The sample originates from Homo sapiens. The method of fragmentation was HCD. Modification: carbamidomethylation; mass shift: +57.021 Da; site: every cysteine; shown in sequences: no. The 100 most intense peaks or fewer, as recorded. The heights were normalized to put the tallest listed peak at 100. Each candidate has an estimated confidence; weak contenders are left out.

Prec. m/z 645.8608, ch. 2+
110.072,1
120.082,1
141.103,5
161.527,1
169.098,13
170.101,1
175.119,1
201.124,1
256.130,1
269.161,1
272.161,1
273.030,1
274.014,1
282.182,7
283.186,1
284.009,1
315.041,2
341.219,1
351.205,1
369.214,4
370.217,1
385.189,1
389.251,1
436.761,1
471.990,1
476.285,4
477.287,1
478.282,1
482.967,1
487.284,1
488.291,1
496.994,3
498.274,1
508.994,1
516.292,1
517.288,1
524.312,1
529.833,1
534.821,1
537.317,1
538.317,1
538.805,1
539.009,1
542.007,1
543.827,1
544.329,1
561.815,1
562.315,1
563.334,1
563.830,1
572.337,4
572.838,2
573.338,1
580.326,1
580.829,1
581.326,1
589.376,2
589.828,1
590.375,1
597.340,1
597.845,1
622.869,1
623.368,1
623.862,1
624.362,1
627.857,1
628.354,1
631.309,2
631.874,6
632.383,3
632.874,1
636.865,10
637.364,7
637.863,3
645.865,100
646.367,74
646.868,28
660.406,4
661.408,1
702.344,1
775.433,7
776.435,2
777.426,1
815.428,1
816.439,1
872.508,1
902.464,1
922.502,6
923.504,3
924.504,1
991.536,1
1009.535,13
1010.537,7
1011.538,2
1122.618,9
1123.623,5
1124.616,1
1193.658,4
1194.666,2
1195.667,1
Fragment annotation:
120.082	imm F
141.103	a2
169.098	b2
170.101	b2 isotope
175.119	y1
201.124	LS internal
272.161	ALS internal
282.182	b3
283.186	b3 isotope
341.219	a4
351.205	b4-H2O
369.214	b4
370.217	b4 isotope
389.251	y3
476.285	y4
477.287	y4 isotope
498.274	b5-H2O
561.815	y10++
562.315	y10++ isotope
572.337	y5-NH3
573.338	y5-NH3 isotope
631.309	b6
660.406	y6
661.408	y6 isotope
702.344	b7
775.433	y7
776.435	y7 isotope
815.428	b8
816.439	b8 isotope
902.464	b9
922.502	y8
923.504	y8 isotope
924.504	y8 2nd isotope
1009.535	y9
1010.537	y9 isotope
1011.538	y9 2nd isotope
1122.618	y10
1123.623	y10 isotope
1193.658	y11
1194.666	y11 isotope
1195.667	y11 2nd isotope
Call: PALSFDAISTLR (99%)
Modified residues: none
Formula: C58H95N15O18
Calculated monoisotopic mass: 1289.6980 Da
Precursor mass error: +7.0 ppm
Intensity explained: 30%
Bonds covered: 10 of 11
Species: Homo sapiens